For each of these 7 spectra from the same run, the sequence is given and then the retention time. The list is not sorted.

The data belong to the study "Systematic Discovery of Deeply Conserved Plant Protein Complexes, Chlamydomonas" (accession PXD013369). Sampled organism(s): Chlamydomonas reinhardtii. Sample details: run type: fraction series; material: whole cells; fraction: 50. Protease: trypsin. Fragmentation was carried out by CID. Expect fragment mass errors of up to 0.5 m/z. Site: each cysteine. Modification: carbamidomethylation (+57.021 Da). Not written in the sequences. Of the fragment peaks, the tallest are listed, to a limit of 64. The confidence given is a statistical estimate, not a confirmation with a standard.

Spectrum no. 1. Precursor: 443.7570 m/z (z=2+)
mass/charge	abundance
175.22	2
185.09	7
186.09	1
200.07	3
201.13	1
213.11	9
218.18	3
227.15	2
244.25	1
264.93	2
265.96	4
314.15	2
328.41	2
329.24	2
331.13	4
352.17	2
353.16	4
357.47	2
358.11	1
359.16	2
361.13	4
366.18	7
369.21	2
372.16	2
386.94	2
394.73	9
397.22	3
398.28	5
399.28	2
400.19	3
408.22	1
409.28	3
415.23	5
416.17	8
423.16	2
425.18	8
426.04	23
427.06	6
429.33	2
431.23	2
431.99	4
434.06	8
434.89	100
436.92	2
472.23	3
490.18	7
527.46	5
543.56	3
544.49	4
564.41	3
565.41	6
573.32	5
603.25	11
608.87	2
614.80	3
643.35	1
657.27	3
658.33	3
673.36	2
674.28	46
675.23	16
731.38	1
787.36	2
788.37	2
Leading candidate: VLTTPMPK 0.99
Annotated peaks: 434.89 p-18(2+), 674.28 y6, 675.23 y6 M+1, 213.11 b2, 185.09 a2, 573.32 y5, 415.23 b4, 657.27 y6-17, 472.23 y4, 397.22 b4-18, 314.15 b3
RT: 23.7 min

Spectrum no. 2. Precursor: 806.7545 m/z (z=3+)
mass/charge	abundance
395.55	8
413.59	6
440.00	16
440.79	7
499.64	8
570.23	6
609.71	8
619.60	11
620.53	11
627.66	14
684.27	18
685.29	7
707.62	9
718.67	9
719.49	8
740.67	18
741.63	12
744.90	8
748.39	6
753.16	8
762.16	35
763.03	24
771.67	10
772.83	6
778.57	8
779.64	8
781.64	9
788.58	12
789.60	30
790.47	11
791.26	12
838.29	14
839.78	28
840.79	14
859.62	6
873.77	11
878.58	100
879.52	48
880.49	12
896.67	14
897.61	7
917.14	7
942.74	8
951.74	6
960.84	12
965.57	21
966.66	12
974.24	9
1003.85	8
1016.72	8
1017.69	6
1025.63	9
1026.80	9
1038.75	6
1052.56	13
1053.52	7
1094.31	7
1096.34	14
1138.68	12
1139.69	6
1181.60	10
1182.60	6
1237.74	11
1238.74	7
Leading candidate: AVSQLGALVGELVESSPGDTLYGR 0.99
Annotated peaks: 878.58 y8, 879.52 y8 M+1, 762.16 y14(2+), 965.57 y9, 684.27 b14(2+), 740.67 b8, 627.66 b7, 896.67 b10 or y17(2+), 1052.56 y10, 960.84 y19(2+), 1138.68 b12, 966.66 y9 M+1, 619.60 b13(2+), 1237.74 b13, 1181.60 y11, 1025.63 b11, 781.64 y7, 718.67 b15-18(2+), 1003.85 b21-18(2+), 395.55 y3, 753.16 y14-18(2+), 1238.74 b13 M+1, 1094.31 b22(2+), 1053.52 y10 M+1, 570.23 b12(2+), 951.74 y19-18(2+), 1139.69 b12 M+1, 1182.60 y11 M+1
RT: 59.9 min

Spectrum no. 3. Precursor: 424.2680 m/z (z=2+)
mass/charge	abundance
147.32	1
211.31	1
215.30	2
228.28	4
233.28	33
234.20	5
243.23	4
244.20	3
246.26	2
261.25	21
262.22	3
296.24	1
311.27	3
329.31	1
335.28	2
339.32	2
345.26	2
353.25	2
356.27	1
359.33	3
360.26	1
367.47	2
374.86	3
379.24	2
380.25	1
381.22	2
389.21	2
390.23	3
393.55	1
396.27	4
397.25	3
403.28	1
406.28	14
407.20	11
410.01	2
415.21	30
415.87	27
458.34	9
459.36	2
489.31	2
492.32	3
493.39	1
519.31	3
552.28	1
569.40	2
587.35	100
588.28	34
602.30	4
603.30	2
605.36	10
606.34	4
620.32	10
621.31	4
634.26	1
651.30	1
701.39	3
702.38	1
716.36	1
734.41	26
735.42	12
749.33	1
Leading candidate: LFEVLVK 0.99
Annotated peaks: 587.35 y5, 588.28 y5 M+1, 233.28 a2, 415.21 p-18(2+), 734.41 y6, 261.25 b2, 735.42 y6 M+1, 458.34 y4, 243.23 b2-18, 602.30 b5, 390.23 b3, 359.33 y3, 701.39 b6, 246.26 y2, 569.40 y5-18, 459.36 y4 M+1, 603.30 b5 M+1, 702.38 b6 M+1
RT: 44.9 min

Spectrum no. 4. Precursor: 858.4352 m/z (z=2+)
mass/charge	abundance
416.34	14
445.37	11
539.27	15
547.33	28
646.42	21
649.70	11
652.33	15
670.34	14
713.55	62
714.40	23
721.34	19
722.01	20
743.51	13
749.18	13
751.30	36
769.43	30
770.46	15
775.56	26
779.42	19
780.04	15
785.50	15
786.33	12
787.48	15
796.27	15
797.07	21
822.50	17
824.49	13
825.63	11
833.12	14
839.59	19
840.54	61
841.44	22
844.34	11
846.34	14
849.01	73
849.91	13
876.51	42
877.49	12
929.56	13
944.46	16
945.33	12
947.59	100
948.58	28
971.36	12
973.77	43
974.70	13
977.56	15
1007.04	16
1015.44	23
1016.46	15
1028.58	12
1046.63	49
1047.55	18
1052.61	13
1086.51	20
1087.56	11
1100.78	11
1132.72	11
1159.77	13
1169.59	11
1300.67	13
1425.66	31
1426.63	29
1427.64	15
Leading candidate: SAGPEDLVATEVMLQR 0.99
Annotated peaks: 947.59 y8, 849.01 p-18(2+), 840.54 b9, 1046.63 y9, 876.51 y7, 751.30 y13(2+) or b8-18, 769.43 b8, 547.33 y4, 948.58 y8 M+1, 775.56 y6, 841.44 b9 M+1, 646.42 y5, 779.42 y14(2+), 1047.55 y9 M+1, 822.50 b9-18, 770.46 b8 M+1, 539.27 b6-18, 652.33 b7-18, 670.34 b7, 416.34 y3, 1159.77 y10, 1300.67 b13, 929.56 y8-18, 1052.61 b11-18, 1028.58 y9-18, 877.49 y7 M+1, 1169.59 b12
RT: 51.9 min

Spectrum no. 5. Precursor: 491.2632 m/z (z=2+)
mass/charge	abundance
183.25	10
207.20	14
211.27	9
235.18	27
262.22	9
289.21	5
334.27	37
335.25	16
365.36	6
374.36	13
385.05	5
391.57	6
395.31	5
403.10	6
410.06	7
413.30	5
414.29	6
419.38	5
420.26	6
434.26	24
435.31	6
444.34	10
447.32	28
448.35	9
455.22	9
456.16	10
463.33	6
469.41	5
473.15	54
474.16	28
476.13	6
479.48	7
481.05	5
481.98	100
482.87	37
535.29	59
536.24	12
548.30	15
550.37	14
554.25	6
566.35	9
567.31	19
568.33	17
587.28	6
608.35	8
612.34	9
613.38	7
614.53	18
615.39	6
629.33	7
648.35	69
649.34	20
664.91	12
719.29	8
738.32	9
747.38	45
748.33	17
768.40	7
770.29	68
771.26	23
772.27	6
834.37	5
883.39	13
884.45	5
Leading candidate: AYVLTVCR 0.99
Annotated peaks: 481.98 p-18(2+), 648.35 y5, 535.29 y4, 747.38 y6, 334.27 b3, 447.32 b4, 235.18 b2, 434.26 y3, 649.34 y5 M+1, 748.33 y6 M+1, 548.30 b5, 207.20 a2, 374.36 y6(2+), 536.24 y4 M+1, 448.35 b4 M+1, 629.33 b6-18, 435.31 y3 M+1, 419.38 a4
RT: 32.1 min

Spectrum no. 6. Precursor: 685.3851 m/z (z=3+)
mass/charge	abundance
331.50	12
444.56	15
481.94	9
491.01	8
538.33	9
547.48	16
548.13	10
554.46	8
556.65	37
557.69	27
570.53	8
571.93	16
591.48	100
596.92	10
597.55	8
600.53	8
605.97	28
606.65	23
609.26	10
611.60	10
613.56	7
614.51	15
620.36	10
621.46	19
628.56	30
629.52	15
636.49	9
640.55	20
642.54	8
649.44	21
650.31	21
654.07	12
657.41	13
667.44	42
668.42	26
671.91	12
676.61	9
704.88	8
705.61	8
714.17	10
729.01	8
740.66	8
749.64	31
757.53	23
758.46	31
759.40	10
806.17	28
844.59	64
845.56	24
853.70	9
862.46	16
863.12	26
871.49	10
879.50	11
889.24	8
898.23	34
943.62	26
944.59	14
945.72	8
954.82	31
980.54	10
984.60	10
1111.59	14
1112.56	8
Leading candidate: VATHPPYITMVSEAILALK 0.99
Annotated peaks: 844.59 y8, 556.65 b10(2+), 898.23 b17(2+), 954.82 b18(2+), 749.64 b14(2+), 628.56 y6, 605.97 b11(2+), 806.17 b15(2+), 943.62 y9, 845.56 y8 M+1, 757.53 y7, 649.44 b12(2+), 640.55 b12-18(2+), 862.46 b16(2+) or b8-17, 547.48 b10-18(2+), 629.52 y6 M+1, 1111.59 b10, 944.59 y9 M+1, 879.50 b8, 596.92 b11-18(2+), 714.17 b13(2+), 980.54 b9, 853.70 b16-18(2+), 481.94 b9-18(2+), 704.88 b13-18(2+), 1112.56 b10 M+1, 889.24 b17-18(2+), 491.01 b9(2+)
RT: 56.9 min

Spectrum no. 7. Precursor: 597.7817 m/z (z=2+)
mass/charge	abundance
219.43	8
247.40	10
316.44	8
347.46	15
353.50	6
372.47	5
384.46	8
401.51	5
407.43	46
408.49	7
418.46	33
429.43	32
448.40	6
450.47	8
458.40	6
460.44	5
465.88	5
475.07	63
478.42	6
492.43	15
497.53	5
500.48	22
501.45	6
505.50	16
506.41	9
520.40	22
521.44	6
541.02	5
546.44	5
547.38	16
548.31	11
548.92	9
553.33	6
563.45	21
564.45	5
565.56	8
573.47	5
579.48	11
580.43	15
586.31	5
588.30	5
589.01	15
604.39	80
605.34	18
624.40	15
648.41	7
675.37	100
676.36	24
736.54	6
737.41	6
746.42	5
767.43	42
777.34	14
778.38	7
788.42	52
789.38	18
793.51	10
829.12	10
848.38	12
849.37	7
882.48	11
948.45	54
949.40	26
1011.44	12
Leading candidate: VFCIAGEAGDR 0.99
Annotated peaks: 675.37 y7, 604.39 y6, 475.07 y9(2+), 948.45 y9, 788.42 y8, 407.43 b3, 418.46 y4, 949.40 y9 M+1, 676.36 y7 M+1, 520.40 b4, 563.45 a5, 605.34 y6 M+1, 789.38 y8 M+1, 547.38 y5, 347.46 y3, 589.01 p-18(2+), 492.43 a4, 777.34 b7, 848.38 b8, 247.40 b2, 219.43 a2, 849.37 b8 M+1, 408.49 b3 M+1, 648.41 b6, 778.38 b7 M+1, 521.44 b4 M+1, 586.31 y6-18, 573.47 b5-18
RT: 33.4 min